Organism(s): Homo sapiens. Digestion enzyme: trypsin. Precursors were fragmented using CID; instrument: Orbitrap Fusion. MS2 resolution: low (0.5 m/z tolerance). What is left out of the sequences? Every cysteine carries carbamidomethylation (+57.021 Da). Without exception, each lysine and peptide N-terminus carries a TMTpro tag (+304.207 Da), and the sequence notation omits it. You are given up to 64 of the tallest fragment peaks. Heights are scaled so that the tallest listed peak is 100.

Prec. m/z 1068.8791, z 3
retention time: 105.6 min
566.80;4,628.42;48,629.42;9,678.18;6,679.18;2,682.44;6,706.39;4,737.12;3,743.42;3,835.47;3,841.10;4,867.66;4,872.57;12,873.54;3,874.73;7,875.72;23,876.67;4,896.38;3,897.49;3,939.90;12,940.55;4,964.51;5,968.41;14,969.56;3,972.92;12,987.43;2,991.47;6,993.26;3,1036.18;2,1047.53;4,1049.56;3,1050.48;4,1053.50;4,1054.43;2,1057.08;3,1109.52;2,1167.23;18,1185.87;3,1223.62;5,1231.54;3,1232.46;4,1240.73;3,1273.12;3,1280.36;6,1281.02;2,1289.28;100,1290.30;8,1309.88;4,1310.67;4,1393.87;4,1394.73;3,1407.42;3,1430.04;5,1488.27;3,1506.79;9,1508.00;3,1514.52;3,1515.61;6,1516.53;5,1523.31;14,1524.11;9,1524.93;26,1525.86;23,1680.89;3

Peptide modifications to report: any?
None.

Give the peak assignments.
628.42 → y6
743.42 → y7 +D
872.57 → y8 +E
987.43 → y9 +D
1680.89 → y13
897.49 → y14++ +I
991.47 → y16++ +ST
1185.87 → y19++ +ECV
1407.42 → y23++
706.39 → b4
835.47 → b5 +E
964.51 → b6 +E
1223.62 → b8 +CV
1524.93 → b11 +STI
1109.52 → b15++
1167.23 → b16++ +D
1289.28 → b18++ +ED
1506.79 → y11 or b11-H2O
629.42 → y6 13C
873.54 → y8 13C
1525.86 → b11 13C

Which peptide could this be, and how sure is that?
SSVQEECVSTISSSKDEDPLAATR
Certainty: secure

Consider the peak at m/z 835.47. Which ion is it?
That's b5 at m/z 835.47, in other words the first 5 residues (SSVQE), charge 1+.

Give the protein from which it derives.
tRNA methyltransferase 10 homolog C (TRMT10C, Q7L0Y3), residues 72 to 95.